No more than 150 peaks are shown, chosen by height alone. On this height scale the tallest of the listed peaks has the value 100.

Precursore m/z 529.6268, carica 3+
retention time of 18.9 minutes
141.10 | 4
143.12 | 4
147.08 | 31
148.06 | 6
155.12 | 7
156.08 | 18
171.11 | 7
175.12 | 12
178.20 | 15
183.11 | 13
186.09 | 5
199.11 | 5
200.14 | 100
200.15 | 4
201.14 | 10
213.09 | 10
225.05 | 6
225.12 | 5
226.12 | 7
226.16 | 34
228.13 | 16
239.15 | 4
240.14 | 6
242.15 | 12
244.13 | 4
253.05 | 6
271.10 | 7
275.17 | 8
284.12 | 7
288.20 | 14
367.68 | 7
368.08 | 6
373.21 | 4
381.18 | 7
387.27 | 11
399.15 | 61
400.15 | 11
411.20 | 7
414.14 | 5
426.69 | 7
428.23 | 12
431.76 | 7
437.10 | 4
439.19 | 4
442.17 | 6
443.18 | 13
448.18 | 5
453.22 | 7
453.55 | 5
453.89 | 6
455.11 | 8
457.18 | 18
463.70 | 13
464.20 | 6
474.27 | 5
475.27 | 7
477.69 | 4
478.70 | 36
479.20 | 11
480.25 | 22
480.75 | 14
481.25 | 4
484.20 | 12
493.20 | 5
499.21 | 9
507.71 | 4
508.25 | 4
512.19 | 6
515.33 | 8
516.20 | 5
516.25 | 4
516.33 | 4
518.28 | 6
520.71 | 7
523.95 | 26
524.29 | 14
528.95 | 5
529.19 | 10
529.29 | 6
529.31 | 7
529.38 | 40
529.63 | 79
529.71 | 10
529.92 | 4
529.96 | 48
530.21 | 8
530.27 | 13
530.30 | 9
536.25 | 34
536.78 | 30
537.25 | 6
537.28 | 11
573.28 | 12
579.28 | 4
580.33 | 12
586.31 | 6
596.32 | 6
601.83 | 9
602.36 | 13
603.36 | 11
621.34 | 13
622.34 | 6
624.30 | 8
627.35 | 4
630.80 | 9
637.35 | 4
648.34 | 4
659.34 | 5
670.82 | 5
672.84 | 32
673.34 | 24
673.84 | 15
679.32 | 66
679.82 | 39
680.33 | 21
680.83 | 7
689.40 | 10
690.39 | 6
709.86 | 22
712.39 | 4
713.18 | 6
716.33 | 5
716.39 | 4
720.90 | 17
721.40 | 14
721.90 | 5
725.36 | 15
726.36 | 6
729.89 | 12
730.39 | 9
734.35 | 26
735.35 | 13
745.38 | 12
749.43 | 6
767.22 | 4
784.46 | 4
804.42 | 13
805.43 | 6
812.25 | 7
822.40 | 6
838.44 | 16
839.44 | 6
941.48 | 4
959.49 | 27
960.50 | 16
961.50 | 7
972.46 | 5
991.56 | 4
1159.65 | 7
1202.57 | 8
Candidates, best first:
#1 KNANPAELKFAQKQ (99%)
Monoisotopic mass: 1585.8576 Da
Precursor mass error: +0.6 ppm
Explained intensity: 23%
Backbone bonds with an ion: 10 of 13
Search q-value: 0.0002
Precursor neutral mass: 1585.859 Da
Residues the ladder does not order: N2-A3, P5-A6, A11-Q12
Interpreted peaks: 529.63 (precursor³⁺) | 529.96 (precursor³⁺ isotope) | 147.08 (y1) | 523.95 (precursor-NH3³⁺) | 720.90 (b13²⁺) | 838.44 (b8) | 725.36 (b7) | 524.29 (precursor-NH3³⁺ isotope) | 721.40 (b13²⁺ isotope) | 621.34 (y5) | 428.23 (b4) | 729.89 (y13²⁺) | 580.33 (y10²⁺) | 530.30 (precursor³⁺ 2nd isotope) | 730.39 (y13²⁺ isotope) | 275.17 (y2) | 411.20 (b4-NH3) | 431.76 (y7²⁺) | 1159.65 (y10) | 226.12 (b2-NH3) | 726.36 (b7 isotope) | 749.43 (y6) | 596.32 (b6) | 622.34 (y5 isotope) | 839.44 (b8 isotope) | 474.27 (y4) | 721.90 (b13²⁺ 2nd isotope) | 637.35 (y11²⁺) | 648.34 (b12-NH3²⁺) | 991.56 (y8) | 712.39 (b13-NH3²⁺) | 508.25 (b5-NH3)
Looks chimeric with: NLPDADPKPTPPADH [z=3] - 156.08 (y1) | 228.13 (b2) | 271.10 (y2) | 439.19 (y4) | 536.25 (y5) | 734.35 (y7) | 959.49 (y9)

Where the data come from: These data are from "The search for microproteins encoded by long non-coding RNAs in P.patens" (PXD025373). The sample was sourced from Physcomitrium patens. Endogenous peptide extraction as described previously; LC-MS/MS on a Q Exactive HF. Sample details: material: gametophore; extract: endogenous peptides. The peptides were measured without protease digestion. Spectra were recorded on Q Exactive HF using HCD fragmentation.